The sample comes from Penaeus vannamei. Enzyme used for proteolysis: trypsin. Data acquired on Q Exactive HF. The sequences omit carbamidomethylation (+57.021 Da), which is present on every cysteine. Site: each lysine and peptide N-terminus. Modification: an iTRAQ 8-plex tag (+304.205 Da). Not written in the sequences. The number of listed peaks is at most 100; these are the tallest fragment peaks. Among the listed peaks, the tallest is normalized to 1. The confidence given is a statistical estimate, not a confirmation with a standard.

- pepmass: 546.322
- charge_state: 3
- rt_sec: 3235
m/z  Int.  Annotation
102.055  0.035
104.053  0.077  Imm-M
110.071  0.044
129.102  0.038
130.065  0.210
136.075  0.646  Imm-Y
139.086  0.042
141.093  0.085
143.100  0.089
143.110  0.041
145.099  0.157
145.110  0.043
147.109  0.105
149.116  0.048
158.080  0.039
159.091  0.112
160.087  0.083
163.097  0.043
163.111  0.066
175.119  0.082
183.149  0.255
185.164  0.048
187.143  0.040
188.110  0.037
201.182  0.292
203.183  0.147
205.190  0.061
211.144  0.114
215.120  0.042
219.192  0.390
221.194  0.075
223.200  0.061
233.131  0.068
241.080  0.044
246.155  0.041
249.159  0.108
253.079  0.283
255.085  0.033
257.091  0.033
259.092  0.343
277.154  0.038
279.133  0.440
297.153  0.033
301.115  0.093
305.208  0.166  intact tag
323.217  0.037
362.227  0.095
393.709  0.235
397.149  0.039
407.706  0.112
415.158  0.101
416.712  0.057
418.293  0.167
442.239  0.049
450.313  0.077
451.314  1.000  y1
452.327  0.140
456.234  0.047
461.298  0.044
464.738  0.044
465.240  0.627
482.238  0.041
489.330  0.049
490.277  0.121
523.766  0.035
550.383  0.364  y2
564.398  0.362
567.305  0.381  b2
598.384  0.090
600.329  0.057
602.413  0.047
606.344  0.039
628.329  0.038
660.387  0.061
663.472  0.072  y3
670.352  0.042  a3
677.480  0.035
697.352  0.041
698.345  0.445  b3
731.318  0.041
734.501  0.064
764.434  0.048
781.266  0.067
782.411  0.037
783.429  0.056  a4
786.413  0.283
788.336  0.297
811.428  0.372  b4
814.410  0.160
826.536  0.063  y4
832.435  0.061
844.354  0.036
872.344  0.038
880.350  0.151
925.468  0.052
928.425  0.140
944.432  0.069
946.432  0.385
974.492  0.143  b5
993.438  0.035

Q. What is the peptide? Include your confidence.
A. FDMIYIVK (0.98)

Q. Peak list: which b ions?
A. b2, b3, b4 and b5.